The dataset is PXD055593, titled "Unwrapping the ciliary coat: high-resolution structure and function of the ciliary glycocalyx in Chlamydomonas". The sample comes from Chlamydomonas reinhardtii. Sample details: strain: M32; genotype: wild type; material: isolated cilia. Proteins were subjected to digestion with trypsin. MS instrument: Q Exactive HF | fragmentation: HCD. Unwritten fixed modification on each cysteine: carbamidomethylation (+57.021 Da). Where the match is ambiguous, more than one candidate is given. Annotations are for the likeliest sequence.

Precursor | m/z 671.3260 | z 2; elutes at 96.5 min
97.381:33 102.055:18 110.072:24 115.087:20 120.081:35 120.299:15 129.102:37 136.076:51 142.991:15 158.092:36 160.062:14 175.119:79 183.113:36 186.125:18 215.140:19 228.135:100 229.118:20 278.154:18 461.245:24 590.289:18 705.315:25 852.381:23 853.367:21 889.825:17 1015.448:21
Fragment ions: [(175.119, "y1"), (461.245, "y5"), (590.289, "y6"), (705.315, "y7"), (852.381, "y8"), (1015.448, "y9"), (228.135, "b2"), (158.092, "y1-NH3"), (102.055, "imm(E)"), (120.081, "imm(F)"), (136.076, "imm(Y)")]
Best hit: INVYFN[+0.9840]EATGGR (0.99)
Mods: deamidation on N6 | Chemical formula: C59H88N16O20 | Error: +1.0 ppm | Bond coverage: 7 of 11 | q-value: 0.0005 | Protein match: Tubulin beta-1/beta-2 chain (TUBB1, P04690) | Protein positions: 47-58 | Order not shown by the fragments: I1-N2, A8-G11